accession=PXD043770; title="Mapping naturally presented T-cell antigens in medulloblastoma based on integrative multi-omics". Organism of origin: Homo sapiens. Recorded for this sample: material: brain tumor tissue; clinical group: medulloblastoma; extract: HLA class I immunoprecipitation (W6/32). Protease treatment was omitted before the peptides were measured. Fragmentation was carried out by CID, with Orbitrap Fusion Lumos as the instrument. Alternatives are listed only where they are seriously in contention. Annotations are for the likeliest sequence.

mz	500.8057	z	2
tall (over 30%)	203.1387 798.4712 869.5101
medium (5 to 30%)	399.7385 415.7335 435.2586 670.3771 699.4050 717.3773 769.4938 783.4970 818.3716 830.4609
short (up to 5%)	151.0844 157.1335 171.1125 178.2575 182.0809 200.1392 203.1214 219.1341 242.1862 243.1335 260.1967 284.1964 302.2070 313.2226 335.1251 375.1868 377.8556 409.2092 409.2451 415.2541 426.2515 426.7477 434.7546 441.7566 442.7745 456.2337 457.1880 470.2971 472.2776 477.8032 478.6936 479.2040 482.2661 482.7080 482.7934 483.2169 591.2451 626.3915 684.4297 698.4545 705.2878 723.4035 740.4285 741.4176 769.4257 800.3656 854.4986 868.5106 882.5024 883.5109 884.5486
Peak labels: y2 203.1387, y3 302.2070, b2 242.1862, b4 472.2776, b6 699.4050, b7 798.4712, b7^2 399.7385, b8 869.5101, b8^2 435.2586, y7-18 741.4176, y8-18 854.4986, b8-18^2 426.2515, b8-17^2 426.7477
Top hit: KLTENLVAL 0.99
Modifications: none | Molecular formula: C45H81N11O14 | Calculated mass: 999.5964 Da | Mass error: +0.4 ppm | Matched intensity: 59% | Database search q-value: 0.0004 | Residues whose order the peaks leave open: K1-L2, T3-E4, N5-L6
Further peaks fit a co-eluting peptide: GLIDKVNEL, charge 2, m/z 500.79; its peaks: b2 171.1125, b3 284.1964, y3 375.1868, b6 626.3915, y6 717.3773, b7 740.4285, y7 830.4609